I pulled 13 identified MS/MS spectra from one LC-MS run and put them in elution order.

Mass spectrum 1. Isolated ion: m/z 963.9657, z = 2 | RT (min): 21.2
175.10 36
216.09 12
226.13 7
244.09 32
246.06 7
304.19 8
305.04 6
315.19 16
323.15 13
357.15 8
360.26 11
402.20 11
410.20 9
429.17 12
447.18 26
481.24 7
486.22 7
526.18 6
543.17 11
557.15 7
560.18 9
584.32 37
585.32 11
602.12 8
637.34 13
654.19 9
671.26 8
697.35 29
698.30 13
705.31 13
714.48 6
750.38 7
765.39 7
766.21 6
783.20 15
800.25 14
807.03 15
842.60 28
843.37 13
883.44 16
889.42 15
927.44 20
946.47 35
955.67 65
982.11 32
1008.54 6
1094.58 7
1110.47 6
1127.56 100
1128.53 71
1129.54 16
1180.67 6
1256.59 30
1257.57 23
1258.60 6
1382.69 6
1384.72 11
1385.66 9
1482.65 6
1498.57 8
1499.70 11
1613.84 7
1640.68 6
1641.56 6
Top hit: NEANNQEPFWLHSGKR
Reliability: almost certain
Other candidates: none close
PTMs: none
Precursor mass error: +1.9 ppm
Identified fragments:
1127.56  y9
1128.53  y9 M+1
584.32  y5
175.10  y1
244.09  b2
1256.59  y10
697.35  y6
842.60  y14++
447.18  y4
1257.57  y10 M+1
315.19  b3
883.44  y7
807.03  y13++
783.20  b7-NH3
800.25  b7
698.30  y6 M+1
216.09  a2
429.17  b4
543.17  b5
1384.72  y11
360.26  y3
585.32  y5 M+1
654.19  b6-NH3
1385.66  y11 M+1
671.26  b6
1498.57  y12
226.13  b2-H2O
526.18  b5-NH3
1110.47  y9-NH3

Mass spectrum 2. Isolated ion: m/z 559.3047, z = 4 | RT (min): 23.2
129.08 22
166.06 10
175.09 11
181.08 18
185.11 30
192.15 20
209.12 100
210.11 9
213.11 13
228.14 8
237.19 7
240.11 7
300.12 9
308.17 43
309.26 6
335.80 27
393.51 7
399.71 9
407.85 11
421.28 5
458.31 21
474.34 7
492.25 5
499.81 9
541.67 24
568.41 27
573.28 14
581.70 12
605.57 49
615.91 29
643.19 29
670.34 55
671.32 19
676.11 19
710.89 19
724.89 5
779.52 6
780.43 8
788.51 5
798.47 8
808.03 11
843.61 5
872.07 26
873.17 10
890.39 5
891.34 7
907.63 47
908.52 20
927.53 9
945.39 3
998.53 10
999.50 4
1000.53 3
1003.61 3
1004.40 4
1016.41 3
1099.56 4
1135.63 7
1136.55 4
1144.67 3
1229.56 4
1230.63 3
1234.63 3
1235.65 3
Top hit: AHVIAGAGHWVHAEKPDAVLR
Reliability: almost certain
Other candidates: none close
PTMs: none
Precursor mass error: +1.3 ppm
Identified fragments:
209.12  b2
670.34  y6
605.57  y17+++
907.63  y17++
308.17  b3
643.19  y18+++
568.41  y10++
335.80  y6++
872.07  y16++
458.31  y4
671.32  y6 M+1
676.11  y19+++
710.89  y12++
181.08  a2
573.28  y5
581.70  y16+++
407.85  b9++
808.03  y14++
175.09  y1
998.53  y9
399.71  y7++
927.53  y8
499.81  y9++
798.47  y7
780.43  y7-H2O
1135.63  y10
779.52  y13++
421.28  b4
492.25  b5
843.61  y15++
999.50  y9 M+1
1099.56  b11
1136.55  y10 M+1
1000.53  b10
1234.63  y11

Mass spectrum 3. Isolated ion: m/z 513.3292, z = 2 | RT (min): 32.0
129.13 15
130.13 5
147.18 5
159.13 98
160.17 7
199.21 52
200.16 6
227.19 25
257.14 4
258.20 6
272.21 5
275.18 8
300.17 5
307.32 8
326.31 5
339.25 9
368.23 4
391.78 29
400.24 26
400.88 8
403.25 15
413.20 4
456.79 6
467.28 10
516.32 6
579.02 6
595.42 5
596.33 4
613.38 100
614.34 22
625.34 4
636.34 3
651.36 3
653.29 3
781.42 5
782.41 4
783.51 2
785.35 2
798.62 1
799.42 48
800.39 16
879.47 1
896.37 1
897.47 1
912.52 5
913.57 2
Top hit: LLWPIKQK
Reliability: almost certain
Other candidates: none close
PTMs: none
Precursor mass error: +0.5 ppm
Identified fragments:
613.38  y5
159.13  imm(W)
199.21  a2
799.42  y6
400.24  y6++
227.19  b2
614.34  y5 M+1
800.39  y6 M+1
403.25  y3
129.13  y1-H2O
307.32  y5++
275.18  y2
516.32  y4
258.20  y2-NH3
456.79  y7++
147.18  y1
912.52  y7
781.42  y6-H2O
257.14  y2-H2O
413.20  b3
913.57  y7 M+1
879.47  b7

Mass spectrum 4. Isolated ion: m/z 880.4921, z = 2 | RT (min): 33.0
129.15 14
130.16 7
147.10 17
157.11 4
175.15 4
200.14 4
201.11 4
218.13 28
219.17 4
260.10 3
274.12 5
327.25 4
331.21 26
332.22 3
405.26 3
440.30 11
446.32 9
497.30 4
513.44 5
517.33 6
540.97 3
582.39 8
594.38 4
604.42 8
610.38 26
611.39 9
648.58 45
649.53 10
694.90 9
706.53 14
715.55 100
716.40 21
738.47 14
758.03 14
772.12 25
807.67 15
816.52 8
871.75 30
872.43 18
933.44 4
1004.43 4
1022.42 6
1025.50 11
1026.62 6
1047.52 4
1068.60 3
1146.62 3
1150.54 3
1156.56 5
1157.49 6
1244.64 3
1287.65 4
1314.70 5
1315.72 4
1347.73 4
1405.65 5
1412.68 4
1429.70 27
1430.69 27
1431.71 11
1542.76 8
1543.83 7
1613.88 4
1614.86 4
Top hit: RGLLGIKGTEMSADIAK
Reliability: almost certain
Other candidates: none close
PTMs: none
Precursor mass error: +2.0 ppm
Identified fragments:
715.55  b14++
871.75  prec-H2O++
218.13  y2
1429.70  b14
1430.69  b14 M+1
331.21  y3
610.38  b6
772.12  b15++
872.43  prec-NH3++
147.10  y1
807.67  b16++
738.47  b7
129.15  a1 or y1-H2O
706.53  b14-H2O++
440.30  b4
1025.50  b10
611.39  b6 M+1
446.32  y4
582.39  a6
1542.76  b15
604.42  y6
1543.83  b15 M+1
517.33  y5
1026.62  b10 M+1
1022.42  y10
1156.56  b11
1314.70  b13
200.14  y2-H2O
1613.88  b16
327.25  b3
1315.72  b13 M+1
1004.43  y10-H2O
1412.68  b14-NH3
497.30  b5
1614.86  b16 M+1
1150.54  y11

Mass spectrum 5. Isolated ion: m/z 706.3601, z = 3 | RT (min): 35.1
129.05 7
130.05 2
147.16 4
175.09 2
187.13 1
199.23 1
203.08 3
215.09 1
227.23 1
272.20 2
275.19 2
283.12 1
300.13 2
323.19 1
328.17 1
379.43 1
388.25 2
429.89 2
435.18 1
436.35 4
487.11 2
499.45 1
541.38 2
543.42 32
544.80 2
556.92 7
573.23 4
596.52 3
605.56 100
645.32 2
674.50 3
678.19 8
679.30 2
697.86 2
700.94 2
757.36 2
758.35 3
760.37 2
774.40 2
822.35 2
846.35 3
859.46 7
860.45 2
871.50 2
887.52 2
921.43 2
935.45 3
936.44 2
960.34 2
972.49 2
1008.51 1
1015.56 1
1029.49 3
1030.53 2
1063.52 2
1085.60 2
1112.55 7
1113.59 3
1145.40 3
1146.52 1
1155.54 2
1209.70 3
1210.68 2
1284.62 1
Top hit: RYDQDPANQGIVDALKADK
Reliability: almost certain
Other candidates: none close
PTMs: none
Precursor mass error: +1.7 ppm
Identified fragments:
678.19  b5
859.46  y8
573.23  b10++
147.16  y1
1029.49  y10
846.35  b7
758.35  b6-NH3
1145.40  b10
760.37  y7
487.11  y9++
860.45  y8 M+1
960.34  b8
1030.53  y10 M+1
1146.52  b10 M+1

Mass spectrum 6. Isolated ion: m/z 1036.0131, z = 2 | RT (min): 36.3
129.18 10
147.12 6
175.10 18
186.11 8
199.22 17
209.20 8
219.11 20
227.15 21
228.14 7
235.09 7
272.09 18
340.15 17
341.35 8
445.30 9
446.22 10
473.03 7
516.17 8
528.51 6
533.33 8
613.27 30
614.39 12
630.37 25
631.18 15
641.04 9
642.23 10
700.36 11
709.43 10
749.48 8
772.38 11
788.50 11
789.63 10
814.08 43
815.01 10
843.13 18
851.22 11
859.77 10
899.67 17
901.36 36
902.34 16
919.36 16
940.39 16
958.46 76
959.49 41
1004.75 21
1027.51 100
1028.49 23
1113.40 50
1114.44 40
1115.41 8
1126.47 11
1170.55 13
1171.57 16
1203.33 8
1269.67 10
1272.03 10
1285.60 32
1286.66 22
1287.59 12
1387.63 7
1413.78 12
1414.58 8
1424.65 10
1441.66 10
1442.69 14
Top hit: RDVNTVSEPDSQIPPGFRG
Reliability: highly likely
Other candidates: none close
PTMs: none
Precursor mass error: -0.7 ppm
Identified fragments:
958.46  y9
1113.40  b10
959.49  y9 M+1
1114.44  b10 M+1
901.36  b8
613.27  y6-NH3
630.37  y6
272.09  b2
902.34  b8 M+1
1170.55  y11
614.39  y6-NH3 M+1
772.38  b7
1441.66  b13
129.18  a1
1424.65  b13-NH3
516.17  y5-NH3
533.33  y5
528.51  y10-H2O++

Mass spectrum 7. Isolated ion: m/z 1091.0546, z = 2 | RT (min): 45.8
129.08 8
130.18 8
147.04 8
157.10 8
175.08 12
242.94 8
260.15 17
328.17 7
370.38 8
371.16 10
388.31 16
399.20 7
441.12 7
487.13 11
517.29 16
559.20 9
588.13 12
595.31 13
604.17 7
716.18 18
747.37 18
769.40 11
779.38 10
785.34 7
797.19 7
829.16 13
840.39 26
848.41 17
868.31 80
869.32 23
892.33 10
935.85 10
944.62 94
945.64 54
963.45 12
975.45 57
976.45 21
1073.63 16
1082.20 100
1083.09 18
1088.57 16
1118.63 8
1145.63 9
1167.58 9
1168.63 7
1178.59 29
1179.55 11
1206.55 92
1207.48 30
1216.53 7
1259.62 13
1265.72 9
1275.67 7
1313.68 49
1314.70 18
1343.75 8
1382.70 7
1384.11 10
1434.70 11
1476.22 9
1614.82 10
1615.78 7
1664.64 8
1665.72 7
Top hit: ENSRGPQVPAGLPMTEEQLK
Reliability: almost certain
Other candidates: none close
PTMs: none
Precursor mass error: +2.3 ppm
Identified fragments:
1082.20  prec-H2O++
1206.55  b12
868.31  b8
975.45  y8
1313.68  y12
1207.48  b12 M+1
1178.59  a12
840.39  a8
869.32  b8 M+1
976.45  y8 M+1
1314.70  y12 M+1
747.37  y6
260.15  y2
848.41  y16++
388.31  y3
517.29  y4
1088.57  y9
1434.70  b14
769.40  b7
487.13  b4
371.16  y3-NH3
1145.63  y10
129.08  y1-H2O
147.04  y1
1664.64  b16
1216.53  y11
1275.67  a13
1665.72  b16 M+1

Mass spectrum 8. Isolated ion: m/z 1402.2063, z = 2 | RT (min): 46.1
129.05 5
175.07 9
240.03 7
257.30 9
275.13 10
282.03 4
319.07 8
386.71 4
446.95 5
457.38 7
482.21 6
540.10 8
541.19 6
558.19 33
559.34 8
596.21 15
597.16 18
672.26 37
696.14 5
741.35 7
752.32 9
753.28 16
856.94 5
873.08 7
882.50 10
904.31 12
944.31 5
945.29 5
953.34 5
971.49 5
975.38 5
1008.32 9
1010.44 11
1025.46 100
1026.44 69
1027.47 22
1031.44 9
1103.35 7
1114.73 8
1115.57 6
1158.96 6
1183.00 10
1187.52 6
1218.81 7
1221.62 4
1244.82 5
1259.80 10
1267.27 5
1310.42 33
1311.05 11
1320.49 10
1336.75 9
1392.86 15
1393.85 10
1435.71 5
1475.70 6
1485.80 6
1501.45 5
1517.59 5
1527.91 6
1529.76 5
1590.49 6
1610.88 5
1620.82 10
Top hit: LAPASTMASQRPVSSTGINFDNPSVQK
Reliability: highly likely
Other candidates: none close
PTMs: none
Precursor mass error: +0.4 ppm
Identified fragments:
672.26  y6 or b7
558.19  y5
1310.42  y25++ or b13
275.13  y2
1183.00  y22++
1031.44  y9-NH3 or y19++
1336.75  y26-H2O++
559.34  y5 M+1
1475.70  y14-H2O
129.05  y1-H2O
282.03  b3

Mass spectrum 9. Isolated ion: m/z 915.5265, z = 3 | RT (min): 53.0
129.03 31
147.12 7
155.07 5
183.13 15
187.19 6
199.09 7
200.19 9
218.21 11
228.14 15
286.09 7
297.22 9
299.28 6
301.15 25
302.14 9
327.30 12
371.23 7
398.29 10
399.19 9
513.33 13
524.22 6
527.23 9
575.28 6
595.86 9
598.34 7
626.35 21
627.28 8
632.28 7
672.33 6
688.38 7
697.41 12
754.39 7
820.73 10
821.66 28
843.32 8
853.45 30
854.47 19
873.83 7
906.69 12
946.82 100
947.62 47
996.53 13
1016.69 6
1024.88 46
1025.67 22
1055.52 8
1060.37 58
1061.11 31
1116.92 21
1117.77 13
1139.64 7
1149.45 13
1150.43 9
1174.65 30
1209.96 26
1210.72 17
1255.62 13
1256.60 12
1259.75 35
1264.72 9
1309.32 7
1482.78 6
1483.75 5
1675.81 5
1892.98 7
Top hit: KVVADIAGVPAQINIAEVRKPELDAK
Reliability: almost certain
Other candidates: none close
PTMs: none
Precursor mass error: -0.7 ppm
Identified fragments:
946.82  y17++
1060.37  y20++
1024.88  y19++
129.03  y1-H2O
853.45  b9
1174.65  y22++
1209.96  y23++
626.35  b6
1116.92  y21++
854.47  b9 M+1
228.14  b2
1255.62  y11
513.33  b5
996.53  y18++
697.41  b7
327.30  b3
1256.60  y11 M+1
218.21  y2
398.29  b4
627.28  b6 M+1
843.32  b24+++
1055.52  y9
598.34  a6
754.39  b8
632.28  b13++
147.12  y1
672.33  y6
1482.78  y13
299.28  a3
1483.75  y13 M+1

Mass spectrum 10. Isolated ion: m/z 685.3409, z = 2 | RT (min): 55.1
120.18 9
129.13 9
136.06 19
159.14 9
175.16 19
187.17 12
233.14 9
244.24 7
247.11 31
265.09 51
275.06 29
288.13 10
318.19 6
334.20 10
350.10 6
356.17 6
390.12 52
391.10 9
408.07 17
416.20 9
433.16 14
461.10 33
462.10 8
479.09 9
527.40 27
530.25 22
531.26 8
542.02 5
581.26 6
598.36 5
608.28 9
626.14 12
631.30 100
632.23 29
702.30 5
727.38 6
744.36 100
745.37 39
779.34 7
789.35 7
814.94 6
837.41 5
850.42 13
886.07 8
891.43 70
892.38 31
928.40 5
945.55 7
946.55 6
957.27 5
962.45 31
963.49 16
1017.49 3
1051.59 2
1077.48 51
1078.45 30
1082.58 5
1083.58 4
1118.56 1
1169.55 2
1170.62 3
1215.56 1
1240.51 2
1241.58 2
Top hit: EYDAFITNQLR
Reliability: almost certain
Other candidates: none close
PTMs: none
Precursor mass error: -0.1 ppm
Identified fragments:
631.30  y5
744.36  y6
891.43  y7
390.12  b3-H2O
265.09  a2
1077.48  y9
745.37  y6 M+1
461.10  b4-H2O
962.45  y8
892.38  y7 M+1
1078.45  y9 M+1
275.06  b2-H2O
632.23  y5 M+1
530.25  y4
136.06  imm(Y)
175.16  y1
408.07  b3
963.49  y8 M+1
626.14  b5
288.13  y2
479.09  b4
416.20  y3
608.28  b5-H2O
120.18  imm(F)
391.10  b3-H2O M+1
531.26  y4 M+1
945.55  y8-NH3
727.38  y6-NH3
1082.58  b9
1083.58  b9 M+1

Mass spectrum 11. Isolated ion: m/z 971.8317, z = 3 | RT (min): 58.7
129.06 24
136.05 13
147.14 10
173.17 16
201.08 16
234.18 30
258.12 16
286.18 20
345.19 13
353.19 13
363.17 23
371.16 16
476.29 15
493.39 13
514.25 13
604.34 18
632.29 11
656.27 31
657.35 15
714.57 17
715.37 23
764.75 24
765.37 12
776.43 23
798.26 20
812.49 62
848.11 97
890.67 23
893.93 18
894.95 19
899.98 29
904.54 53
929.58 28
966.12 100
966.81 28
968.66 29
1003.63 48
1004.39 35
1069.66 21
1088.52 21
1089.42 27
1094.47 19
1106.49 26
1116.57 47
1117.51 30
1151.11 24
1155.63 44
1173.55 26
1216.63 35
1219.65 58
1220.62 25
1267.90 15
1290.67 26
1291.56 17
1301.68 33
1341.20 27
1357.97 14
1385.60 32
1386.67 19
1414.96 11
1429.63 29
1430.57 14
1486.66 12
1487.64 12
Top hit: RLAAEDVTFIGPDTHAIQAMGDKIESK
Reliability: almost certain
Other candidates: none close
PTMs: none
Precursor mass error: +1.1 ppm
Identified fragments:
966.12  prec-H2O+++
848.11  b16++
812.49  b15++
1219.65  y11
904.54  b17++
1003.63  b9
1116.57  b10
1155.63  b22++ or b11-H2O
1385.60  b13
656.27  b6
1117.51  b10 M+1
234.18  y2
968.66  b18++
1173.55  b11
1290.67  y12
1106.49  y10
1220.62  y11 M+1
129.06  a1 or y1-H2O
363.17  y3
776.43  y7
1088.52  y10-H2O
1069.66  b20++
1386.67  b13 M+1
604.34  y5
714.57  y13++
1291.56  y12 M+1
657.35  b6 M+1
476.29  y4
345.19  y3-H2O
136.05  b2++
1486.66  b14
1487.64  b14 M+1
765.37  y14++
147.14  y1

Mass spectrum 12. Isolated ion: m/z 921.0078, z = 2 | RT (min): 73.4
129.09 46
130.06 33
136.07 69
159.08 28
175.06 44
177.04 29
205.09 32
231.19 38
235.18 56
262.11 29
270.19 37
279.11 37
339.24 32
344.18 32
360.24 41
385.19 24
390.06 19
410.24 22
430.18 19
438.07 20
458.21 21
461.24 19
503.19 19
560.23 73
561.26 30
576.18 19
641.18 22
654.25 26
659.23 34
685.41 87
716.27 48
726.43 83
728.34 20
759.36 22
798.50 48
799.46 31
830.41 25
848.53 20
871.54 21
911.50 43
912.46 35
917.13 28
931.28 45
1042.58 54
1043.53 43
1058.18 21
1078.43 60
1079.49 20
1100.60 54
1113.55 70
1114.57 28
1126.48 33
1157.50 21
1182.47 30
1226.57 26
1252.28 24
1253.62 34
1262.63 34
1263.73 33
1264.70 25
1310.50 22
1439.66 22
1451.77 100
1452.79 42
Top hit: GFGQPQLAMILPLDGRK
Reliability: almost certain
Other candidates: none close
PTMs: none
Precursor mass error: -1.0 ppm
Identified fragments:
1451.77  y13
685.41  y6
726.43  y13++
1113.55  y10
1042.58  y9
798.50  y7
129.09  y1-H2O
911.50  y8
1452.79  y13 M+1
360.24  y3
1253.62  b12
205.09  b2
177.04  a2
262.11  b3
1114.57  y10 M+1
1226.57  y11
458.21  y4-NH3
728.34  b7
390.06  b4

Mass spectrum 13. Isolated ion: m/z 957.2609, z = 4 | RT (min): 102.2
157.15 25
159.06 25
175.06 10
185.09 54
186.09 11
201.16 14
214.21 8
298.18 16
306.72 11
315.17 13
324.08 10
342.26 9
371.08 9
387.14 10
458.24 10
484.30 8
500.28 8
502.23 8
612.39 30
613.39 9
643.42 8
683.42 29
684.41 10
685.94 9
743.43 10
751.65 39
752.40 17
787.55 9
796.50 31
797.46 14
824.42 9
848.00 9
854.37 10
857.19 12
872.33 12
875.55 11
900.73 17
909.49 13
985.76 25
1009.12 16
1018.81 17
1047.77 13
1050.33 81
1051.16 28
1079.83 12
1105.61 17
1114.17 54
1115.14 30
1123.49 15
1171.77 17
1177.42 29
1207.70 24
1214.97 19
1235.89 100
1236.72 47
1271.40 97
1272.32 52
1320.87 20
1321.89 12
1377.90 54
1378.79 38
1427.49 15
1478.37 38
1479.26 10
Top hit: IALSDADSVTVNVAGWQGEISREQFNELIAPLVKR
Reliability: almost certain
Other candidates: none close
PTMs: none
Precursor mass error: +2.2 ppm
Identified fragments:
1235.89  y21++
1271.40  y22++
1050.33  y18++
1114.17  y19++
1377.90  y24++
185.09  b2
796.50  y7
612.39  y5
683.42  y6
159.06  imm(W)
157.15  a2 or y1-H2O
985.76  y26+++
1320.87  y23++
1214.97  y33+++
900.73  y15++
1018.81  y27+++
298.18  b3
1427.49  y25++
797.46  y7 M+1
909.49  y8
1047.77  y28+++
857.19  y14++
872.33  b9
306.72  y5++
854.37  b9-H2O
684.41  y6 M+1
175.06  y1
743.43  y19+++
342.26  y6++
613.39  y5 M+1
824.42  y21+++
500.28  b5
643.42  b13++

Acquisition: Cleaved with trypsin. MS/MS on Orbitrap Fusion, fragmentation by HCD. Fragments were measured at unit resolution, so match them within 0.5 m/z.